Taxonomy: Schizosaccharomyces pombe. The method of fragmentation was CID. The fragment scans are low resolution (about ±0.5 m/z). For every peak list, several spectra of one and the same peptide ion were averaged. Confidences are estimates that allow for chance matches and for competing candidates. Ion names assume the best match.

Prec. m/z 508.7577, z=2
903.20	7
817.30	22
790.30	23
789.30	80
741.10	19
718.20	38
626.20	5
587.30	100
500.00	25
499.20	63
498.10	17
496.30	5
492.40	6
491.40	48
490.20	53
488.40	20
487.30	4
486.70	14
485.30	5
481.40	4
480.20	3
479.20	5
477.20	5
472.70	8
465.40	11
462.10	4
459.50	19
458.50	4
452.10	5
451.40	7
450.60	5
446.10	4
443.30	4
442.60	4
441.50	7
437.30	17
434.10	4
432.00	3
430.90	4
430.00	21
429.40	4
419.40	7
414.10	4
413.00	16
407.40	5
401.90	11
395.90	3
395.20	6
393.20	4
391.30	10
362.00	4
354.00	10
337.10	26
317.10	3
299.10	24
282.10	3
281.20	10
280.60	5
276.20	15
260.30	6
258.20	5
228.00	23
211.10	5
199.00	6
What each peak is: 276.20 [y(2)], 391.30 [y(3)], 490.20 [y(4)], 587.30 [y(5)], 718.20 [y(6)], 789.30 [y(7)], 228.00 [b(2)], 299.10 [b(3)], 430.00 [b(4)], 626.20 [b(6)], 741.10 [b(7)], 211.10 [b(2)-NH3], 281.20 [b(3)-H2O], 413.00 [b(4)-NH3], 414.10 [b(4)-NH3 isotope], 430.90 [b(4) isotope], 790.30 [y(7) isotope]
Possible peptides:
#1 LNAMPVDEK 99%
Mods: none
Monoisotopic mass: 1015.5008 Da
Matched intensity: 49%
Protein match: Uncharacterized protein UNK4.17 (SPAC2E11.17, O14082)
Protein's organism: Schizosaccharomyces pombe
Residues the ladder does not order: L1-N2, E8-K9